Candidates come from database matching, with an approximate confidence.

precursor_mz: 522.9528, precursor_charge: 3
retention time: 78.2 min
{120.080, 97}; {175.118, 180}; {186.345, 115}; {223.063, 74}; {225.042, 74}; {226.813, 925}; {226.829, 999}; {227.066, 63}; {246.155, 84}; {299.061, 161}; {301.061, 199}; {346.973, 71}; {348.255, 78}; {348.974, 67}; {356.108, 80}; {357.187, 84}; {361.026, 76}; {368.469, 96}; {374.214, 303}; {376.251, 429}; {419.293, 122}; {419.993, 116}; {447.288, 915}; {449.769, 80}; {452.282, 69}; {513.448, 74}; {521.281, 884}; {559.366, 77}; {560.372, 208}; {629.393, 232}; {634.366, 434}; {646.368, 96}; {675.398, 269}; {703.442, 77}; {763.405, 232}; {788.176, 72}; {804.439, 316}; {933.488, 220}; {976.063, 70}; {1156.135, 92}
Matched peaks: 175.118 (y1) | 246.155 (y2) | 374.214 (y3) | 521.281 (y4) | 634.366 (y5) | 763.405 (y6) | 376.251 (b1) | 447.288 (b2) | 560.372 (b3) | 675.398 (b4) | 804.439 (b5) | 933.488 (b6) | 357.187 (y3-NH3) | 348.255 (a1) | 419.293 (a2) | 120.080 (Imm-F)
Putative peptide: (tmtpro)-AALS(fo)EELFQAR
Match confidence: 90%
Competing matches: none close
Modified residues: a TMTpro tag on the N-terminus and formylation on S4
Mass error: -0.5 ppm
Matched intensity: 54%
Cleavages seen: 10 of 10
From protein: Large ribosomal subunit protein uL29 (rpmC, Q6MJ22)
Precursor neutral mass: 1565.837 Da
Residues whose order the peaks leave open: none

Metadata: The digesting enzyme was trypsin. Measurements were performed with Orbitrap Fusion Lumos as the instrument.